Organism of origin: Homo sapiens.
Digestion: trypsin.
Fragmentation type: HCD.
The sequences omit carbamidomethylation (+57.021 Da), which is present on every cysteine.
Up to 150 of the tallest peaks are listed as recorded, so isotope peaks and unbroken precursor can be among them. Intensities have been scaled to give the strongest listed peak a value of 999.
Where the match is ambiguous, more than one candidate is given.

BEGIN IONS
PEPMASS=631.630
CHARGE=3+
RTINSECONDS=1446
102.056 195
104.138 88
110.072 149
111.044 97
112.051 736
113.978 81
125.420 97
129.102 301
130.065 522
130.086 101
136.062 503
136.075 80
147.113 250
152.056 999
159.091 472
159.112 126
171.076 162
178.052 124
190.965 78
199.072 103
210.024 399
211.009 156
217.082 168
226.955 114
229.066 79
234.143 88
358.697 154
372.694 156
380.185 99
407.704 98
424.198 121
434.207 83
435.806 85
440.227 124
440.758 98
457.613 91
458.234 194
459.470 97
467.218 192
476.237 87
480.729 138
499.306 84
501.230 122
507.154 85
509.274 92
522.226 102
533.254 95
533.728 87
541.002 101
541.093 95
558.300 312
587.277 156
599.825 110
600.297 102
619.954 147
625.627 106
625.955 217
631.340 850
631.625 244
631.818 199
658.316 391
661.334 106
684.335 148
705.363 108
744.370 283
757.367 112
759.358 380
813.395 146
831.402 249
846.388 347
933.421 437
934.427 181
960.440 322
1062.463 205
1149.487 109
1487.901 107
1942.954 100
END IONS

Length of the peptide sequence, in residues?
Its length is 17 residues.

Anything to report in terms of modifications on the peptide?
No modifications to list.

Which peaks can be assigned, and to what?
102.06: immonium E
110.07: immonium H
129.10: y1-H2O
130.09: y1-NH3
147.11: y1
159.09: immonium W
171.08: b2-H2O
199.07: internal SE-H2O
217.08: internal SE
234.14: y2
372.69: b6++
380.19: y7++
440.23: y4-H2O
458.23: y4
467.22: y9++
480.73: b8++
558.30: b5
587.28: y5
625.63: precursor-H2O+++
625.96: precursor-NH3+++
631.63: precursor+++
658.32: y6
744.37: b6
759.36: y7
813.40: b7-H2O
831.40: b7
846.39: y8
933.42: y9
934.43: y9 M+1
960.44: b8
1062.46: y10
1149.49: y11

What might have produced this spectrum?
TSRVNWSESSTAEHSSK - 99%

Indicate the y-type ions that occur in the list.
y1, y2, y4, y5, y6, y7, y8, y9, y10 and y11.